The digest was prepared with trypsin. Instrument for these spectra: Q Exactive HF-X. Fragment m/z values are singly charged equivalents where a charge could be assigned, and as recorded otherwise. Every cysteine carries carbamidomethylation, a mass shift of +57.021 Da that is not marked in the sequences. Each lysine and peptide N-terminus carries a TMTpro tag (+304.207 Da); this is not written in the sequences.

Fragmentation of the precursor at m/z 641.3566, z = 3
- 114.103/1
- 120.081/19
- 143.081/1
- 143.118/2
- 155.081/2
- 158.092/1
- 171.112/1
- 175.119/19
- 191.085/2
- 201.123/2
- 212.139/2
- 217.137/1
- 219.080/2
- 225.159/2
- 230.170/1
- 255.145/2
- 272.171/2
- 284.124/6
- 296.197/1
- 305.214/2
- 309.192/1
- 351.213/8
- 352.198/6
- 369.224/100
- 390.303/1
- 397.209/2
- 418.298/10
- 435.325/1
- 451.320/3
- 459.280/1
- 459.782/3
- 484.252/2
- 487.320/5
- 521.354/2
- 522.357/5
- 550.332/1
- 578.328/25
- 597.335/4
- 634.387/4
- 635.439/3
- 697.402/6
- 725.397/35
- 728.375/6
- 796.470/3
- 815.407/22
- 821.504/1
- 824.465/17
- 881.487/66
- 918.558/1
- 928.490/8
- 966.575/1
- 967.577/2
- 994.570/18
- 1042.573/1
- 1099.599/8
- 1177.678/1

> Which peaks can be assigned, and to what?
175.119: y1+, 272.171: y2+, 369.224: y3+, 484.252: y4+, 597.335: y5+, 728.375: y6+, 815.407: y7+, 928.490: y8+, 418.298: b1+, 578.328: b2+, 725.397: b3+, 824.465: b4+, 881.487: b5+, 994.570: b6+, 158.092: y1-NH3+, 255.145: y2-NH3+, 351.213: y3-H2O+, 352.198: y3-NH3+, 390.303: a1+, 550.332: a2+, 697.402: a3+, 796.470: a4+, 966.575: a6+, 143.118: internal GL-CO, 171.112: internal GL, 191.085: internal SM-CO, 201.123: internal IS, 219.080: internal SM, 120.081: Imm-F, 305.214: intact tag, 967.577: a6+ 13C

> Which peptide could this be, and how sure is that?
LCFVGLISMIDPPR - 0.99